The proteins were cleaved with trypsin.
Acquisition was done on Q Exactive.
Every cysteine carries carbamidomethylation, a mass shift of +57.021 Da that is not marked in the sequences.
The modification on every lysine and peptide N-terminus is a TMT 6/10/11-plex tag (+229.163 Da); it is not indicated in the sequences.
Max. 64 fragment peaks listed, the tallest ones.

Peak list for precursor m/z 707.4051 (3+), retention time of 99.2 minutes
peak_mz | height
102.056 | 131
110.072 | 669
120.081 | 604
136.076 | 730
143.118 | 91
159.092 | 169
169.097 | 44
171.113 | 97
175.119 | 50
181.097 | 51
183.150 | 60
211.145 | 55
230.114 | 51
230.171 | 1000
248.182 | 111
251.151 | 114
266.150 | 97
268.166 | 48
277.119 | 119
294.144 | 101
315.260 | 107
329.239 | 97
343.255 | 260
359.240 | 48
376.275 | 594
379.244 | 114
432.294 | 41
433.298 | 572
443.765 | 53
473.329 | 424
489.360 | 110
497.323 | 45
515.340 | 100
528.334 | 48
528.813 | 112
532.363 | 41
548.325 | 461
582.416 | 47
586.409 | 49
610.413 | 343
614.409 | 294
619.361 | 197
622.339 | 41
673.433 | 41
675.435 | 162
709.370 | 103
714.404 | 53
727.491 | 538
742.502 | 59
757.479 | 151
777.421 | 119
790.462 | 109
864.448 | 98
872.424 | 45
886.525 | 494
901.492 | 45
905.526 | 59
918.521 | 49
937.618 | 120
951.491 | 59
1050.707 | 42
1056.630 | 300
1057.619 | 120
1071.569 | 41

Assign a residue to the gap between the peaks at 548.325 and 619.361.
It works out to 71.036, which fits alanine (A) (residue mass 71.037).

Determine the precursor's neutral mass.
M = (m/z − 1.00728) × 3 = 2119.193 Da.

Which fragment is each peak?
Imm-E (102.056); Imm-F (120.081); ASA internal (230.114); tag ion (230.171); y3-NH3^2 (266.150); PGI internal (268.166); a1 (315.260); b1 (343.255); y1 (376.275); y2 (433.298); b3 (497.323); y3 (548.325); a4 (582.416); b4 (610.413); y4 (619.361); b5 (757.479); y6 (777.421); b6 (886.525); y8 (951.491); b8 (1056.630)

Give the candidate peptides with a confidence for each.
IPGIFEIGISSASAN[Deamidated]GK
Confidence: very strong